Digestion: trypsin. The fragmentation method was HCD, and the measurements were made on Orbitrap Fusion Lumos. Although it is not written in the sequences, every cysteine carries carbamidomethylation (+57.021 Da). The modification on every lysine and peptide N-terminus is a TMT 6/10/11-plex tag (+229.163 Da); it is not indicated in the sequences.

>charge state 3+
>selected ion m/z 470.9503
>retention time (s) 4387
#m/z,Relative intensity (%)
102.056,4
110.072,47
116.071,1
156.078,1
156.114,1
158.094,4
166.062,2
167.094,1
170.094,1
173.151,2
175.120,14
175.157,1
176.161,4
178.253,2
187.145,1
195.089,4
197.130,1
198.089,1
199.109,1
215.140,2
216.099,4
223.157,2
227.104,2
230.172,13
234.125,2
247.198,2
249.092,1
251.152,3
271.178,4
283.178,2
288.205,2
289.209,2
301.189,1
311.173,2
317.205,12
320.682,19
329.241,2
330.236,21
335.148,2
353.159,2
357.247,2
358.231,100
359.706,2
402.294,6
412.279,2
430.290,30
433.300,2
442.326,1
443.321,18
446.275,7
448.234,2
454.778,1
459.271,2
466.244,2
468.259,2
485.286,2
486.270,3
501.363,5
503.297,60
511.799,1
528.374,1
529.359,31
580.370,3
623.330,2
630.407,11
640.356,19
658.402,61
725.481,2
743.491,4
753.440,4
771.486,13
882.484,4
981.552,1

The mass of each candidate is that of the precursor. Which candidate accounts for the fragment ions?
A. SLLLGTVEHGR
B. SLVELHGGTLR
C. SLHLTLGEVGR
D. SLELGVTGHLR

Choose B, SLVELHGGTLR.

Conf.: 0.99
Peak identities:
102.056,E immonium
110.072,H immonium
158.094,y1-NH3
167.094,HG-CO internal
175.120,y1
187.145,TL-CO internal
195.089,HG internal
197.130,TL-H2O internal
198.089,GGT-H2O internal
215.140,TL internal
216.099,GGT internal
223.157,LH-CO internal
230.172,whole tag
251.152,LH internal
271.178,y2-NH3
288.205,y2
289.209,a1
317.205,b1
320.682,y6²⁺
353.159,HGGT internal
402.294,a2
412.279,b2-H2O
430.290,b2
446.275,y4
454.778,b6²⁺
485.286,y5-H2O
486.270,y5-NH3
501.363,a3
503.297,y5
511.799,b8²⁺
529.359,b3
623.330,y6-NH3
630.407,a4
640.356,y6
658.402,b4
743.491,a5
753.440,y7
771.486,b5
882.484,y8
981.552,y9